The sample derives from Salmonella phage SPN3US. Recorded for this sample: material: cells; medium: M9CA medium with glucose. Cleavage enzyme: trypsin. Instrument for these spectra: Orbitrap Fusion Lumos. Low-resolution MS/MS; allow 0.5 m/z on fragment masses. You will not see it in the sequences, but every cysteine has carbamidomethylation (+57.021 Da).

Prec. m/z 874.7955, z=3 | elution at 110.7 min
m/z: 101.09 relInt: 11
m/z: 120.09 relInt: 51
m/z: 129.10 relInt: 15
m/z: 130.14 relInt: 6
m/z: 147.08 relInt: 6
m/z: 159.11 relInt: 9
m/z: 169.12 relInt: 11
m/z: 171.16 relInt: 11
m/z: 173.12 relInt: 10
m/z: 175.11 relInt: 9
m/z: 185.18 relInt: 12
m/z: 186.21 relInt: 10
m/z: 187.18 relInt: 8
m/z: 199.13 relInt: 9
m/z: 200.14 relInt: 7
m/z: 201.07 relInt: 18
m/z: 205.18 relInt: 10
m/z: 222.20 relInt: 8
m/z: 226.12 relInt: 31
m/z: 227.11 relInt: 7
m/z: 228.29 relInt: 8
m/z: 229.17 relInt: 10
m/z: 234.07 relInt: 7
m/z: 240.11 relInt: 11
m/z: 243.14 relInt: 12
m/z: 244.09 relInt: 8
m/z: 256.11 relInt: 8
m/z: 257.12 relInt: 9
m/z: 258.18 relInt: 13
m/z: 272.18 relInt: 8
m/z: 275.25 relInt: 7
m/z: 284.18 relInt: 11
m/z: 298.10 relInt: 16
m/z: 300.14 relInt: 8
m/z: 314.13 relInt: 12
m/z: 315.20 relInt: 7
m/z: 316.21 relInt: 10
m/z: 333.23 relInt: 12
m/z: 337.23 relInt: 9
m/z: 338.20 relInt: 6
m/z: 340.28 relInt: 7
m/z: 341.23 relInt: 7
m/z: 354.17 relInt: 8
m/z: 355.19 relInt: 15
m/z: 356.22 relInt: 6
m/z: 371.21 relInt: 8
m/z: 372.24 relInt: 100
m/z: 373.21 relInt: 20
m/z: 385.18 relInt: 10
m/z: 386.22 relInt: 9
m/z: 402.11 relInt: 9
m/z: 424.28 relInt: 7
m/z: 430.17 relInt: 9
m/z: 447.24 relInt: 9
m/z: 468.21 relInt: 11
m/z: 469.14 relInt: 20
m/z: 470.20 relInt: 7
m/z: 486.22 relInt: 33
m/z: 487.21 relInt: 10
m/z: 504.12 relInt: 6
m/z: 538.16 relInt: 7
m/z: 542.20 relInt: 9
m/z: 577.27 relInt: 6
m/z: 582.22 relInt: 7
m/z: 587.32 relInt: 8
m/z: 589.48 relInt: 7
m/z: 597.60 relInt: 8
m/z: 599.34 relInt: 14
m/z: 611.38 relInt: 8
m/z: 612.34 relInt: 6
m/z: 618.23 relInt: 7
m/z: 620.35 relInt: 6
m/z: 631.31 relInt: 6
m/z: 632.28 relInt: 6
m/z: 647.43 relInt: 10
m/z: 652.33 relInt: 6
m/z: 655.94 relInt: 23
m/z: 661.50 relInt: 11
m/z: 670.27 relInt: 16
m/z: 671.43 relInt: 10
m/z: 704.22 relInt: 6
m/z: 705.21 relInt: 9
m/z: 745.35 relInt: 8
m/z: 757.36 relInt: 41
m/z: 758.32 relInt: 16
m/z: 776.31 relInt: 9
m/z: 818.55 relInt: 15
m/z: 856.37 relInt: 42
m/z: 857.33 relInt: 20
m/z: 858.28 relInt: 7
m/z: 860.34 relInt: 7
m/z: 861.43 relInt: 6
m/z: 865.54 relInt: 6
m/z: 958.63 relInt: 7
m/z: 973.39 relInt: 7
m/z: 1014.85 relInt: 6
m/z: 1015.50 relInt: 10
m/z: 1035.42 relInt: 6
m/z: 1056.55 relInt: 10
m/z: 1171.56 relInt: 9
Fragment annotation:
147.08 → y1+
275.25 → y2+
372.24 → y3+
486.22 → y4+
599.34 → y5+
300.14 → y5++
670.27 → y6+
757.36 → y7+
856.37 → y8+
1056.55 → y10+
1171.56 → y11+
958.63 → y17++
1015.50 → y18++
205.18 → b2+
333.23 → b3+
447.24 → b4+
620.35 → b10++
129.10 → y1-H2O+
257.12 → y2-H2O+
258.18 → y2-NH3+
355.19 → y3-NH3+
468.21 → y4-H2O+
652.33 → y6-H2O+
430.17 → b4-NH3+
818.55 → b14-H2O++
120.09 → immonium F
373.21 → y3+ 13C
487.21 → y4+ 13C
758.32 → y7+ 13C
857.33 → y8+ 13C
Proposed peptide: FGQNFLNDRFVIDSIVSAINPQK
Certainty: 99%
Formula: C119H184N32O35 | Monoisotopic mass: 2621.3602 Da | Error: +1.7 ppm | Backbone bonds with an ion: 16 of 22 | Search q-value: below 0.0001 | Residues the ladder does not order: F1-G2, N7-F10, V11-I12, S14-I15